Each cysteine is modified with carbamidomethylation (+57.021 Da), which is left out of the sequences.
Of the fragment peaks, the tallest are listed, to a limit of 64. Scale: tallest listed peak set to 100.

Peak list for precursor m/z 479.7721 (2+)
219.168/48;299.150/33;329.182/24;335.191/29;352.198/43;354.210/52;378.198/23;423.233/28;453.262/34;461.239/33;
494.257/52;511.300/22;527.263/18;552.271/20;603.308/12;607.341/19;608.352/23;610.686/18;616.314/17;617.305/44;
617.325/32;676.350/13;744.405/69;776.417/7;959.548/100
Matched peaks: 494.257 (y(4)), 607.341 (y(5)), 744.405 (y(6)), 352.198 (b(3)), 329.182 (y(3)-H2O), 461.239 (internal LFEA), 511.300 (internal IHLF), 527.263 (internal HLFE)
Best candidate: TIHLFEAK (confidence 90%)
Modified residues: none; Chemical formula: C45H71N11O12; Explained intensity: 34%; Measured neutral mass: 957.530 Da; Order not fixed by the main ion series: T1-I2, F5-K8

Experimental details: The origin of the sample is Flavobacterium johnsoniae. The sample: medium: CYE medium. Peptides were generated by digestion with trypsin. The instrument used was timsTOF Pro.